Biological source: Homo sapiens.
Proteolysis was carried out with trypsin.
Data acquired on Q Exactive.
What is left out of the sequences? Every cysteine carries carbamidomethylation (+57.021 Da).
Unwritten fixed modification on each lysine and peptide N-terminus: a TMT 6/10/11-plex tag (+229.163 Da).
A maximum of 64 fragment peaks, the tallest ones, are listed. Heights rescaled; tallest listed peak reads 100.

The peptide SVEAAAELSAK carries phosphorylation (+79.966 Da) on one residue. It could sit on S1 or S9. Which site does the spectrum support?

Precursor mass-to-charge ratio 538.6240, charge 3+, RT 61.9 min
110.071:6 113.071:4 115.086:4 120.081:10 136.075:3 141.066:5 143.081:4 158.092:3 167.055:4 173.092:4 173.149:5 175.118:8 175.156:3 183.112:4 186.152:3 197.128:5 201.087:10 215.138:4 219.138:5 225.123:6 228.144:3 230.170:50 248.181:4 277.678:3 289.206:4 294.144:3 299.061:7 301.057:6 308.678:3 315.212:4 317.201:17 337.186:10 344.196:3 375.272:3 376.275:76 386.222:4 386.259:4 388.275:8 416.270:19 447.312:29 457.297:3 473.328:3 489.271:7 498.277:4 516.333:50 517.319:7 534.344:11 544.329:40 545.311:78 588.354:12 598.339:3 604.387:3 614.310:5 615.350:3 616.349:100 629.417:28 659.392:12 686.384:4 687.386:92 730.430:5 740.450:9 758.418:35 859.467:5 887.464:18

The site turns out to be S9: SVEAAAELS[Phospho]AK. Fits S9, not S1: b3 at 545.311, b4 at 616.349 and b5 at 687.386.

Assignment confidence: confident
Fragment ions: 376.275 y1, 447.312 y2, 614.310 y3, 317.201 b1, 416.270 b2, 545.311 b3, 616.349 b4, 687.386 b5, 758.418 b6, 887.464 b7, 516.333 y3-H3PO4, 629.417 y4-H3PO4, 315.212 y4-H3PO4(2+), 598.339 b4-H2O, 289.206 a1, 388.275 a2, 517.319 a3, 588.354 a4, 659.392 a5, 730.430 a6, 859.467 a7, 115.086 internal AA-CO, 143.081 internal AA, 173.092 internal EA-CO, 201.087 internal EA, 230.170 intact tag